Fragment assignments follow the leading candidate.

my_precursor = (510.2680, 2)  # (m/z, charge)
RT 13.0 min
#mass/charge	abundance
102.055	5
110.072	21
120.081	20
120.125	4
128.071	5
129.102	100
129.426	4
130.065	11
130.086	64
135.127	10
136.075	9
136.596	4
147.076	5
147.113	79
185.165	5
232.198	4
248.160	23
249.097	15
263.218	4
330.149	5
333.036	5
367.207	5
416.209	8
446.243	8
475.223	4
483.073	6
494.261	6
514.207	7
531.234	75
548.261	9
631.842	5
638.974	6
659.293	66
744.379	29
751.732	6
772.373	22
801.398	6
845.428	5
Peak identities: 147.11 [y1 +K] | 248.16 [y2 +T] | 416.21 [b3 +RC[+57.0215]V] | 531.23 [b4 +D] | 659.29 [b5 +Q] | 330.15 [b5^2+] | 772.37 [b6 +L] | 129.10 [y1-H2O] | 130.09 [y1-NH3] | 514.21 [b4-NH3] | 744.38 [a6]
Putative peptide: RC[+57.0215]VDQLTK, confident, 98%
Error: -1.5 ppm
Explained intensity: 71%
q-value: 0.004
Source protein: F-BAR and double SH3 domains protein 2 (Fchsd2, Q3USJ8)
Protein positions: 129-136
Measured neutral mass: 1018.521 Da

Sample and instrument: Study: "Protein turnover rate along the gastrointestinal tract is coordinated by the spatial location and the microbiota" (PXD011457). The material is from Mus musculus. Conditions of this sample: fraction: SAX fraction pH 11. Enzymatic digestion was performed using trypsin. The fragments were produced by HCD.